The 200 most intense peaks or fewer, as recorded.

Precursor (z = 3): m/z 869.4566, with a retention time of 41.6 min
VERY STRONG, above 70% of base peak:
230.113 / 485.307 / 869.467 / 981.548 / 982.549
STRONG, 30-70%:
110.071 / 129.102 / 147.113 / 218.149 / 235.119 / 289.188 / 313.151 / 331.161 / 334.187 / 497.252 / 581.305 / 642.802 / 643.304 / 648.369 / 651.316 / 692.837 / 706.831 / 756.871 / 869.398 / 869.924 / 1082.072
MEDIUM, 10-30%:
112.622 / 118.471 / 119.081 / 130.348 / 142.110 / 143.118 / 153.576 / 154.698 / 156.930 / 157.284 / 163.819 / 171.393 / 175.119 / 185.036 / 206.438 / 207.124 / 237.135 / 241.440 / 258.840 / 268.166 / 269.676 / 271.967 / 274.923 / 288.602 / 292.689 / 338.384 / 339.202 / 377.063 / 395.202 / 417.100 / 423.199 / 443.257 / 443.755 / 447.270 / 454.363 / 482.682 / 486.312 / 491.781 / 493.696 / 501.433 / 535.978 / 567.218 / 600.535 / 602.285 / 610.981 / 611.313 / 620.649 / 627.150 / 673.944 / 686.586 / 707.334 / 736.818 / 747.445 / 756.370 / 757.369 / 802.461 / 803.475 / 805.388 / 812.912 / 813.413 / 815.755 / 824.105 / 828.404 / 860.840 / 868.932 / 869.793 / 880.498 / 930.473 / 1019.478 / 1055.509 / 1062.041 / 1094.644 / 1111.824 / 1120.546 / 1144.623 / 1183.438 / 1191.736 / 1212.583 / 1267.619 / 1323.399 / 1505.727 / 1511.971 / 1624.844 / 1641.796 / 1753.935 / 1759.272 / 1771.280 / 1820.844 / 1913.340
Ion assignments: 981.548 [y9], 485.307 [y5], 230.113 [b2], 982.549 [y9 M+1], 648.369 [y6], 706.831 [b12++], 313.151 [b3-H2O], 110.071 [imm. H], 331.161 [b3], 129.102 [y1-H2O], 642.802 [b11++], 218.149 [y2], 334.187 [internal PHV], 643.304 [b11++ M+1], 581.305 [b5], 497.252 [internal PHVY], 289.188 [y3], 756.871 [b13++ M+1], 651.316 [b6-NH3], 147.113 [y1], 707.334 [b12++ M+1], 813.413 [b14++ M+1], 1094.644 [y10], 747.445 [y7], 339.202 [internal PVAA], 757.369 [b13++ M+2], 812.912 [b14++], 1019.478 [b9], 756.370 [b13++], 268.166 [internal PVA], 486.312 [y5 M+1], 447.270 [internal VIPH]
Potential peptides:
* TQTIHSTYSHQQVIPHVYPVAAK isolated at M+1 [0.90]
Modifications: none; Formula: C118H181N33O34; Explained intensity: 46%; Bonds covered: 14 of 22; Protein match: Latent-transforming growth factor beta-binding protein 1 (LTBP1, Q14766); Organism: Homo sapiens; Neutral mass: 2605.348 Da (M+1 peak)

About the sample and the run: The sample was taken from Homo sapiens. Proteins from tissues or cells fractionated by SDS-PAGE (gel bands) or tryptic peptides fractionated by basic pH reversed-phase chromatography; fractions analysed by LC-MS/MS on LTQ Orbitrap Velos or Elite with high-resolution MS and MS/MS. Enzyme: trypsin. Which fragmentation method? HCD.